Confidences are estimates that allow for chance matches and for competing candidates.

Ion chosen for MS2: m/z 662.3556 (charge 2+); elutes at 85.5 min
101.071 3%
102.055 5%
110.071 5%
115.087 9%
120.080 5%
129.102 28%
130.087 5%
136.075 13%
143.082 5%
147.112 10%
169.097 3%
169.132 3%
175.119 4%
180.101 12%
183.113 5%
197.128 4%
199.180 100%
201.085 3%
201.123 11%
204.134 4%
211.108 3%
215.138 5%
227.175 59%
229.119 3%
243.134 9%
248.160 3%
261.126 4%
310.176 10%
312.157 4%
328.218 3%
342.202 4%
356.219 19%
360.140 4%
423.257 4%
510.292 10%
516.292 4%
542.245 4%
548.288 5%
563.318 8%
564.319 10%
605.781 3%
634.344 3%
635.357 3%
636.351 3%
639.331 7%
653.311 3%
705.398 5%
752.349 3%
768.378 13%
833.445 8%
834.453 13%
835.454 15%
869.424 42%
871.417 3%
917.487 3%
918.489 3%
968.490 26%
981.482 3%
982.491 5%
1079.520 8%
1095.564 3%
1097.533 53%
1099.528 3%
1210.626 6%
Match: LLEVTEESLYK - 0.99
Elemental formula: C60H98N12O21 | Bonds covered: 10 of 10 | Source protein: Methionine aminopeptidase (map, A0ABM5M3L0) | Order taken from the database: none
Fragment matches: 147.11: y1, 310.18: y2, 423.26: y3, 510.29: y4, 639.33: y5, 768.38: y6, 869.42: y7, 968.49: y8, 1097.53: y9, 1210.63: y10, 227.18: b2, 356.22: b3, 129.10: y1-H2O, 130.09: y1-NH3, 1079.52: y9-H2O, 199.18: a2, 328.22: a3, 183.11: int VT-H2O, 201.12: int VT, 211.11: int EV-H2O, 215.14: int LE-CO, 229.12: int EV, 243.13: int LE, 342.20: int LEV, 360.14: int TEE, 102.06: immonium E, 136.08: immonium Y

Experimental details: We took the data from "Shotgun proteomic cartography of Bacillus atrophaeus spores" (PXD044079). The analysed material came from Bacillus atrophaeus ATCC 9372. Sample conditions: strain: ATCC 9372; material: spores; extract: SDS-PAGE single band, trypsin digest. Peptides were produced with trypsin as the protease. The measurements were made on Q Exactive HF.